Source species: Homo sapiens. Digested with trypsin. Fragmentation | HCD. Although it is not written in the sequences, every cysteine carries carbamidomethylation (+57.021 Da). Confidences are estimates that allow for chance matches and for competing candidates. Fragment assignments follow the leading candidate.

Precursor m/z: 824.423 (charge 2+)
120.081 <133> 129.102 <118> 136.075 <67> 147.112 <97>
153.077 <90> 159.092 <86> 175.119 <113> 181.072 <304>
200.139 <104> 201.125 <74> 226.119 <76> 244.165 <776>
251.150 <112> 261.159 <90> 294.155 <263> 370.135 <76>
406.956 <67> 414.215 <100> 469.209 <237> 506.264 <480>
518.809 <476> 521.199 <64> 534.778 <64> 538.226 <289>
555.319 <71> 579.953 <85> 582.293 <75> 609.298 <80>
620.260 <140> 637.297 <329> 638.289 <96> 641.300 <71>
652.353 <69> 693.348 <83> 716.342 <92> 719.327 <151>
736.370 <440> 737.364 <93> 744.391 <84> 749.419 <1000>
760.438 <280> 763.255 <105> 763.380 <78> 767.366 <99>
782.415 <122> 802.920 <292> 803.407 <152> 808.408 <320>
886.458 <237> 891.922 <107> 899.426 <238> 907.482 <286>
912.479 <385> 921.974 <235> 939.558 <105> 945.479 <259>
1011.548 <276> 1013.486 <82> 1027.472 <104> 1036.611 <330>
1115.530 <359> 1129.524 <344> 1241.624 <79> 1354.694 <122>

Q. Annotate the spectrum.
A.
y_1 +K: 147.11
y_2 +P: 244.17
y_5 +PVD: 555.32
y_7 +PP: 749.42
y_8 +Y: 912.48
y_9 +V: 1011.55
y_12 +DEV: 1354.69
b_1 +(carb)-H: 181.07
b_2 +I: 294.16
b_4 +DE: 538.23
b_5 +V: 637.30
b_6 +V: 736.37
b_7 +Y: 899.43
y_1-H2O: 129.10
a_1: 153.08
a_5: 609.30
int PPPVD: 506.26
imm(Y): 136.08

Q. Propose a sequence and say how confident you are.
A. (carb)-HIDEVVYPPPVDPK [0.99]

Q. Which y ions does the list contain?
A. y1, y2, y5, y7, y8, y9 and y12.